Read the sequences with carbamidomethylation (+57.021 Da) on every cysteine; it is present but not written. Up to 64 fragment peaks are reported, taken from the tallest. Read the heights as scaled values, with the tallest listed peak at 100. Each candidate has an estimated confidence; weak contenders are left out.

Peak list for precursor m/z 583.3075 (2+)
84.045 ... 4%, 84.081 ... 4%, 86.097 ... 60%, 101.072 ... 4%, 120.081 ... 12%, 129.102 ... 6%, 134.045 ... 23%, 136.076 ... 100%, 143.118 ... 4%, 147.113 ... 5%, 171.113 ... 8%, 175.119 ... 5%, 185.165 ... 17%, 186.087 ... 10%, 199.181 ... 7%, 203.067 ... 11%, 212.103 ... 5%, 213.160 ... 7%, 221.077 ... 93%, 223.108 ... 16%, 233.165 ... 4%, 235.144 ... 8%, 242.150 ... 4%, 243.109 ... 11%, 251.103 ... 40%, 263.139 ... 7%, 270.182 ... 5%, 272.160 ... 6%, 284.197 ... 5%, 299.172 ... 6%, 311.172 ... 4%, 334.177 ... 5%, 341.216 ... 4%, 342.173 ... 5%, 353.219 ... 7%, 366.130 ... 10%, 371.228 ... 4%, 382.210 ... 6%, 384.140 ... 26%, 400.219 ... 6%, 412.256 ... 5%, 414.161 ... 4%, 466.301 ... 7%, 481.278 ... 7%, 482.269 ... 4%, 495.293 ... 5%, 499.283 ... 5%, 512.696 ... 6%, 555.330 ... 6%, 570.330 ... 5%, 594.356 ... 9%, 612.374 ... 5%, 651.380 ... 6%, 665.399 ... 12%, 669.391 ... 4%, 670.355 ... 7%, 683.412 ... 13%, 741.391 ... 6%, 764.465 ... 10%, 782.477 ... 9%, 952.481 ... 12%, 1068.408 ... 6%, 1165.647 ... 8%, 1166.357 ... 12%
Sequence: LGIQTVAVYSD
Chance of being right: 99%
Molecular formula: C52H84N12O18; Share of listed intensity explained: 70%; Backbone bonds with an ion: 8 of 10; Precursor neutral mass: 1164.600 Da; Peptide ends: one end was not made by the enzyme; Order not fixed by the main ion series: L1-G2, T5-V6
Peak assignments: immonium Q-17 = 84.05 | immonium L/I = 86.10 | immonium Q = 101.07 | y1 = 134.05 | immonium Y = 136.08 | a2 = 143.12 | b2 = 171.11 | y2-18 = 203.07 | y2 = 221.08 | int YS-28 = 223.11 | int VY-28 = 235.14 | int IQ = 242.15 | int YS = 251.10 | int VY = 263.14 | int VAV = 270.18 | int TVA = 272.16 | b3 = 284.20 | int GIQ = 299.17 | int AVY = 334.18 | y3-18 = 366.13 | int TVAV = 371.23 | y3 = 384.14 | int GIQT = 400.22 | b4 = 412.26 | b5-18 = 495.29 | b6-18 = 594.36 | b6 = 612.37 | b7-18 = 665.40 | b7 = 683.41 | b8-18 = 764.47 | b8 = 782.48

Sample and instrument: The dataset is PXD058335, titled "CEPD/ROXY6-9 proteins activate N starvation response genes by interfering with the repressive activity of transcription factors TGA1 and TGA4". The sample is from Arabidopsis thaliana. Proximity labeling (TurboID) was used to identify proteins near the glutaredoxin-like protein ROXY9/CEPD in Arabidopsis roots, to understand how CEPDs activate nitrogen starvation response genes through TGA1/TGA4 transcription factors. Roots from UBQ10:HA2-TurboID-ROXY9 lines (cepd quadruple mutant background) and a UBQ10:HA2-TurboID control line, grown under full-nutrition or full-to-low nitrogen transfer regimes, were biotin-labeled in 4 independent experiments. Experimental condition: strain: Col-0; material: root; treatment: biotin 150 µM, 1 h; extract: streptavidin pull-down of biotinylated proteins. The proteins were cleaved with trypsin. Measured on Q Exactive HF. Processing: isotope clusters collapsed and converted to charge 1; other peaks left as measured.